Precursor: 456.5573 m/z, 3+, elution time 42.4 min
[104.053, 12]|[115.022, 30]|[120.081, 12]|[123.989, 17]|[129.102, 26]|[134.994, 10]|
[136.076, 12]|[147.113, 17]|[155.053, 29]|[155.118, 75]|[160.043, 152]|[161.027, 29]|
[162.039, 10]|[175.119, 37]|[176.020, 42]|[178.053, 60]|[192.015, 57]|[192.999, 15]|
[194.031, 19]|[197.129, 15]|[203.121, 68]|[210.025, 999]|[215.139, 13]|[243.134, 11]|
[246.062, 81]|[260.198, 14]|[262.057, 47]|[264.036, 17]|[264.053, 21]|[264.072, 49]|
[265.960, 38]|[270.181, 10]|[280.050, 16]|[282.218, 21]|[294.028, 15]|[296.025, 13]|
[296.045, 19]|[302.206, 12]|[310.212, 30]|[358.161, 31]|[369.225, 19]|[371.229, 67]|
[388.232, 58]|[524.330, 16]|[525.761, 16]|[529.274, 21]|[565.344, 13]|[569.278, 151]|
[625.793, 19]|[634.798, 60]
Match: VMSC[+57.0215]DSFPIRR - very high, 99%
PTMs: carbamidomethylation on C4; Intensity explained: 17%; Bonds covered: 5 of 10; Protein match: Zinc finger CCCH-type antiviral protein 1 (ZC3HAV1, Q7Z2W4); Species: Homo sapiens
Matched peaks:
[104.053, 12] immonium M|[115.022, 30] n/a|[120.081, 12] immonium F|[123.989, 17] n/a|[129.102, 26] n/a|[134.994, 10] n/a|
[136.076, 12] n/a|[147.113, 17] n/a|[155.053, 29] n/a|[155.118, 75] n/a|[160.043, 152] n/a|[161.027, 29] n/a|
[162.039, 10] n/a|[175.119, 37] y1|[176.020, 42] n/a|[178.053, 60] n/a|[192.015, 57] n/a|[192.999, 15] n/a|
[194.031, 19] n/a|[197.129, 15] n/a|[203.121, 68] a2|[210.025, 999] n/a|[215.139, 13] n/a|[243.134, 11] n/a|
[246.062, 81] n/a|[260.198, 14] n/a|[262.057, 47] n/a|[264.036, 17] n/a|[264.053, 21] n/a|[264.072, 49] n/a|
[265.960, 38] n/a|[270.181, 10] n/a|[280.050, 16] n/a|[282.218, 21] n/a|[294.028, 15] n/a|[296.025, 13] n/a|
[296.045, 19] n/a|[302.206, 12] n/a|[310.212, 30] n/a|[358.161, 31] n/a|[369.225, 19] n/a|[371.229, 67] n/a|
[388.232, 58] y6++|[524.330, 16] y4-NH3|[525.761, 16] y8++|[529.274, 21] n/a|[565.344, 13] n/a|[569.278, 151] y9++|
[625.793, 19] y10-H2O++|[634.798, 60] y10++

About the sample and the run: Organism: Homo sapiens. Sample details: strain: NB4; material: cells; genotype: BirA* ligase only (control); extract: neutravidin pulldown of biotinylated proteins; method: BioID, label-free DDA, Q Exactive HF-X. Digestion enzyme: trypsin. Ions fragmented via HCD.